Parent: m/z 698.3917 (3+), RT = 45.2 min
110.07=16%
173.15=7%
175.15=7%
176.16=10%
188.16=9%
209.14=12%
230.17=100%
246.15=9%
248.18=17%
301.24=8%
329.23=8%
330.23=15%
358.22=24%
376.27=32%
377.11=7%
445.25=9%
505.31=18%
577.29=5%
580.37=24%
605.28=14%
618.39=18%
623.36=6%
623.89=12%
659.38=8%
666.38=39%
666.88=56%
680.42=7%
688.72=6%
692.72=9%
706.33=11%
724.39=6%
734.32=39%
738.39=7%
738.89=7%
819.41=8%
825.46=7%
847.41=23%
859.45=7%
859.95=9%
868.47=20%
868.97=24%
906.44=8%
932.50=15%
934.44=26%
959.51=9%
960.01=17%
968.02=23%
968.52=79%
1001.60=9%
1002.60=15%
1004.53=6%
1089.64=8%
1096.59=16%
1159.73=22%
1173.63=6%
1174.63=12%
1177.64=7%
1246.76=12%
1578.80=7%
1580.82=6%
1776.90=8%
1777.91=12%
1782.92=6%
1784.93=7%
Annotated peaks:
230.17,whole tag
734.32,b_4
376.27,y_1
934.44,b_6
580.37,y_6++
868.97,y_11++ 13C
358.22,b_1
847.41,b_5
1159.73,y_6
868.47,y_11++
618.39,y_3
505.31,y_2
330.23,a_1
605.28,b_3
1246.76,y_7
623.89,y_7++
706.33,a_4
445.25,b_2
692.72,precursor-NH3+++
859.95,b_11++ 13C
819.41,a_5
906.44,a_6
859.45,b_11++
377.11,internal SC(cam)E
680.42,y_8++
738.89,b_9++ 13C
738.39,b_9++
577.29,a_3
Proposed sequence: (tmt)-QSC(cam)ELSPSK(tmt)LEK(tmt)
ID confidence: 99%
Modified residues: a TMT 6/10/11-plex tag on the N-terminus, carbamidomethylation on C3, a TMT 6/10/11-plex tag on K9 and a TMT 6/10/11-plex tag on K12; Elemental formula: C82[13C]12H160N19[15N]3O28S; Monoisotopic mass: 2092.1807 Da; Precursor error: -13.1 ppm; Cleavages seen: 9 of 11; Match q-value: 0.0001; From protein: Ras GTPase-activating protein 1 (Rasa1, E9PYG6); Protein positions: 817-828; Neutral mass: 2092.153 Da; Stretches of unproven order: P7-K9

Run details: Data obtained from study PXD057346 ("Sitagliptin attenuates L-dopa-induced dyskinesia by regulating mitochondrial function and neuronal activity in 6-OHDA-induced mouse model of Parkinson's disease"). The sample was obtained from Mus musculus. Experimental condition: run type: fraction series; material: striatum; mixed conditions: vehicle + L-dopa and sitagliptin + L-dopa; fraction: fraction 01. Enzyme used for proteolysis: trypsin. Instrument used: Orbitrap Exploris 240. Fragmentation used: HCD.